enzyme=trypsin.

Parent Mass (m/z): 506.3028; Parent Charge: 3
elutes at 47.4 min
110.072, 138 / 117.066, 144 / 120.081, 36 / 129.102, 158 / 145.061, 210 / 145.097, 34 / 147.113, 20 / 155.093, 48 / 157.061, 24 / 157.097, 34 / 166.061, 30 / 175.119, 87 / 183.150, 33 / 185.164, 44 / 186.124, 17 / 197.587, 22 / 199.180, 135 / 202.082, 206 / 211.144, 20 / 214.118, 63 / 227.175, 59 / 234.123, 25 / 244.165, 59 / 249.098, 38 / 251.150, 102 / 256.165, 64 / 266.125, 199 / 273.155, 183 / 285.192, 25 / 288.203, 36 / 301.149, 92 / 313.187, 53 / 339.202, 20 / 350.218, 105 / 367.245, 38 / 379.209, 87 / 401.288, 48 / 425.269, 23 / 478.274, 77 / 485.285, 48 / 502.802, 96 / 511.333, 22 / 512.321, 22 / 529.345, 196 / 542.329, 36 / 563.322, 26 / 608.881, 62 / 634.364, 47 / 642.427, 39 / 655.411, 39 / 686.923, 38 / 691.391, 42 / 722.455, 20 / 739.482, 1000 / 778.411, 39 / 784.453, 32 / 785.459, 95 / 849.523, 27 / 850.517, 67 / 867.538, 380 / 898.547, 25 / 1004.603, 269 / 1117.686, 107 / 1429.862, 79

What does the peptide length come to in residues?
It contains 14 residues.

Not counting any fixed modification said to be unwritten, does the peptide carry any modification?
No modifications to list.

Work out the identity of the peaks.
  175.119 y1 +R
  288.203 y2 +I
  401.288 y3 +L
  529.345 y4 +Q
  642.427 y5 +I
  739.482 y6 +P
  867.538 y7 +Q
  1004.603 y8 +H
  502.802 y8^2
  1117.686 y9 +I
  608.881 y10^2 +V
  686.923 y12^2 +GV
  1429.862 y13 +G
  145.061 b2 +SG
  202.082 b3 +G
  301.149 b4 +V
  778.411 b8
  511.333 y4-H2O
  512.321 y4-NH3
  722.455 y6-NH3
  850.517 y7-NH3
  117.066 a2
  273.155 a4
  129.102 GV-CO internal
  157.097 GV internal
  183.150 PI-CO internal
  199.180 LI-CO internal
  211.144 PI internal
  214.118 GGV internal
  227.175 LI internal
  251.150 IH internal
  256.165 GVV internal
  266.125 HQ internal
  313.187 GGVV internal
  339.202 QPI internal
  350.218 VIH internal
  379.209 IHQ internal
  478.274 VIHQ internal
  110.072 imm H

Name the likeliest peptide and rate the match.
SGGVVIHQPIQLIR
P(correct): 0.99

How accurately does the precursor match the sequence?
m/z (calc) = 506.3035; error = -1.3 ppm.

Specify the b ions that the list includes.
b2, b3, b4 and b8.

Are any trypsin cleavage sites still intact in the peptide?
None present.

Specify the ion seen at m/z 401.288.
mz=401.288; ion=y3; description=the last 3 residues (LIR), charge 1+